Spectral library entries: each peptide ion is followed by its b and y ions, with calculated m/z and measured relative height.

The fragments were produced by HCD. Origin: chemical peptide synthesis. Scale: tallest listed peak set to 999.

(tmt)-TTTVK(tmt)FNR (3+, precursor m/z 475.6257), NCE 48
"175.119","999" "y1"
"289.162","70" "y2"
"331.218","140" "b1"
"397.248","30" "y4^2"
"432.266","160" "b2"
"436.230","100" "y3"
"446.782","20" "y5^2"
"495.323","180" "b5^2"
"497.306","50" "y6^2"
"533.313","360" "b3"
"547.830","40" "y7^2"
"632.382","140" "b4"

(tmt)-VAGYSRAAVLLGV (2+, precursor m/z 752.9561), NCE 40
"118.086","70" "y1"
"175.108","209" "y2"
"288.192","105" "y3"
"329.239","999" "b1"
"400.276","395" "b2"
"401.276","93" "y4"
"432.250","453" "b6^2"
"457.297","267" "b3"
"467.769","116" "b7^2"
"503.288","534" "b8^2"
"552.822","929" "b9^2"
"553.322","349" "y11^2"
"609.364","999" "b10^2"
"620.361","500" "b4"
"665.906","546" "b11^2"
"694.417","267" "b12^2"
"707.393","232" "b5"
"1005.568","116" "b8"
"1104.636","174" "b9"
"1105.636","372" "y11"
"1176.674","906" "y12"
"1217.720","93" "b10"

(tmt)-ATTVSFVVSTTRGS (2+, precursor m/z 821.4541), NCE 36
"301.207","999" "b1"
"319.172","90" "y3"
"402.255","509" "b2"
"420.220","110" "y4"
"503.303","619" "b3"
"521.268","100" "y5"
"602.371","559" "b4"
"608.300","250" "y6"
"689.403","539" "b5"
"707.368","240" "y7"
"740.422","470" "b12^2"
"768.933","190" "b13^2"
"806.437","360" "y8"
"836.472","679" "b6"
"935.540","639" "b7"
"953.505","220" "y9"
"1034.608","310" "b8"
"1040.537","609" "y10"
"1121.640","110" "b9"
"1139.605","230" "y11"
"1240.653","270" "y12"
"1341.701","370" "y13"

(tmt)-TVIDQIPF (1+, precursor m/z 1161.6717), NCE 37
"263.139","50" "y2"
"331.218","300" "b1"
"430.286","370" "b2"
"543.370","150" "b3"
"658.397","999" "b4"
"786.456","500" "b5"
"899.540","50" "b6"

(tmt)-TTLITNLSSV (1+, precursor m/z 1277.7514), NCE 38
"331.218","280" "b1"
"432.266","799" "b2"
"545.350","999" "b3"
"658.434","440" "b4"
"759.481","200" "b5"
"873.524","210" "b6"
"986.608","50" "b7"
"1073.640","20" "b8"

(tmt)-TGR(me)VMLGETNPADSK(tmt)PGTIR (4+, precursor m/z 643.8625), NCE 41
"175.119","749" "y1"
"279.682","70" "b3^2"
"288.203","60" "y2"
"329.216","40" "b4^2"
"331.218","130" "b1"
"388.239","60" "b2"
"389.251","30" "y3"
"394.736","50" "b5^2"
"446.272","50" "y4"
"450.795","50" "y6^2"
"451.278","40" "b6^2"
"479.789","80" "b7^2"
"494.311","999" "y7^2"
"543.325","559" "y5"
"544.310","519" "b8^2"
"551.825","90" "y8^2"
"587.343","100" "y9^2"
"594.834","260" "b9^2"
"635.869","500" "y10^2"
"651.856","809" "b10^2"
"677.375","140" "b15^3"
"692.891","100" "y11^2"
"735.900","40" "b12^2"
"743.415","100" "y12^2"
"793.414","190" "b13^2"
"800.110","80" "b19^3"
"836.447","150" "y14^2"
"836.930","170" "b14^2"
"892.989","50" "y15^2"
"987.615","70" "y7"
"1087.613","60" "b8"
"1102.642","70" "y8"
"1270.732","40" "y10"
"1302.704","100" "b10"

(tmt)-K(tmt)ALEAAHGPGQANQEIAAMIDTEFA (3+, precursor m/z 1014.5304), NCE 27
"237.123","296" "y2"
"590.366","185" "b7^2"
"618.877","74" "b8^2"
"695.325","37" "y6"
"759.943","111" "b11^2"
"795.462","148" "b12^2"
"852.483","148" "b13^2"
"897.402","37" "y8"
"916.513","148" "b14^2"
"981.034","481" "b15^2"
"1037.576","592" "b16^2"
"1042.666","37" "b6"
"1073.094","592" "b17^2"
"1108.613","999" "b18^2"
"1174.133","703" "b19^2"
"1179.725","74" "b7"
"1230.675","259" "b20^2"
"1288.189","222" "b21^2"
"1338.713","74" "b22^2"
"1403.234","148" "b23^2"

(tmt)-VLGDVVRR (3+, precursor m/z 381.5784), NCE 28
"175.119","120" "y1"
"215.648","20" "y3^2"
"265.182","999" "y4^2"
"322.696","20" "y5^2"
"329.239","80" "b1"
"331.220","20" "y2"
"351.206","10" "y6^2"
"407.748","40" "y7^2"
"430.288","30" "y3"
"442.323","40" "b2"
"484.808","80" "b7^2"
"499.344","40" "b3"
"614.371","360" "b4"
"713.440","20" "b5"

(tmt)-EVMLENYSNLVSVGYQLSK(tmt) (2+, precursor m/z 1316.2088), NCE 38
"359.213","959" "b1"
"376.276","569" "y1"
"458.281","959" "b2"
"463.308","629" "y2"
"576.392","390" "y3"
"589.322","999" "b3"
"702.406","599" "b4"
"704.450","280" "y4"
"831.448","599" "b5"
"867.514","150" "y5"
"924.535","559" "y6"
"945.491","460" "b6"
"1023.604","140" "y7"
"1108.555","200" "b7"
"1110.636","460" "y8"
"1195.587","90" "b8"
"1209.704","140" "y9"
"1309.630","140" "b9"
"1322.788","40" "y10"
"1422.714","70" "b10"
"1521.782","40" "b11"

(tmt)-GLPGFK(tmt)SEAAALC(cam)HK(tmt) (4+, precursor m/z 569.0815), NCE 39
"257.171","589" "y2^2"
"287.192","120" "b1"
"337.186","320" "y3^2"
"376.276","999" "y1"
"393.728","90" "y4^2"
"400.276","380" "b2"
"429.247","60" "y5^2"
"464.765","30" "y6^2"
"500.284","20" "y7^2"
"513.335","769" "y2"
"529.842","400" "b6^2"
"554.350","160" "b4"
"573.358","180" "b7^2"
"625.350","50" "y13^3"
"637.879","460" "b8^2"
"673.398","829" "b9^2"
"701.418","50" "b5"
"708.916","819" "b10^2"
"744.435","719" "b11^2"
"786.449","90" "y4"
"800.977","140" "b12^2"
"857.486","50" "y5"
"880.992","40" "b13^2"
"928.524","20" "y6"
"937.522","10" "y13^2"

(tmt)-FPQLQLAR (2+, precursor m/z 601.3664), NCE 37
"175.119","480" "y1"
"246.156","110" "y2"
"377.239","729" "b1"
"413.251","60" "y7^2"
"474.291","30" "b2"
"487.299","20" "y4"
"600.383","60" "y5"
"715.434","150" "b4"
"728.441","40" "y6"
"825.494","999" "y7"
"843.493","180" "b5"
"956.577","80" "b6"
"1027.614","110" "b7"

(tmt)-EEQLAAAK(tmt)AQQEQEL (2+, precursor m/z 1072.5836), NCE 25
"359.213","130" "b1"
"389.203","20" "y3"
"488.255","150" "b2"
"616.314","150" "b3"
"646.304","40" "y5"
"650.387","150" "b8^2"
"685.906","70" "b9^2"
"729.398","200" "b4"
"749.935","190" "b10^2"
"774.363","40" "y6"
"800.435","210" "b5"
"813.964","270" "b11^2"
"845.400","50" "y7"
"871.472","170" "b6"
"878.486","519" "b12^2"
"942.509","589" "b7"
"1007.036","999" "b14^2"
"1202.658","90" "y8"
"1273.695","100" "y9"
"1299.767","70" "b8"
"1344.732","100" "y10"
"1370.804","50" "b9"
"1415.769","90" "y11"
"1498.863","30" "b10"
"1528.853","30" "y12"
"1656.912","20" "y13"
"1785.954","20" "y14"

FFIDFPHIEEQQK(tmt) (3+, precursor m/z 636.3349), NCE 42
"295.144","240" "b2"
"376.276","999" "y1"
"504.334","230" "y2"
"570.814","200" "y7^2"
"619.341","140" "y8^2"
"632.393","180" "y3"
"761.435","220" "y4"
"890.478","450" "y5"
"1003.562","280" "y6"
"1140.621","110" "y7"

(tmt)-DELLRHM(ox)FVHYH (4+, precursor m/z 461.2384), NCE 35
"156.077","999" "y1"
"228.603","150" "y3^2"
"278.137","40" "y4^2"
"319.140","500" "y2"
"331.861","150" "b6^3"
"345.197","320" "b1"
"351.672","30" "y5^2"
"380.873","200" "b7^3"
"425.189","10" "y6^2"
"428.758","559" "b5^2"
"429.895","30" "b8^3"
"456.199","280" "y3"
"474.240","420" "b2"
"493.719","20" "y7^2"
"497.288","889" "b6^2"
"508.605","10" "b10^3"
"555.267","110" "y4"
"570.805","310" "b7^2"
"587.324","150" "b3"
"628.311","30" "y9^2"
"644.339","180" "b8^2"
"693.874","130" "b9^2"
"700.408","60" "b4"
"702.336","30" "y5"
"762.403","20" "b10^2"
"856.509","50" "b5"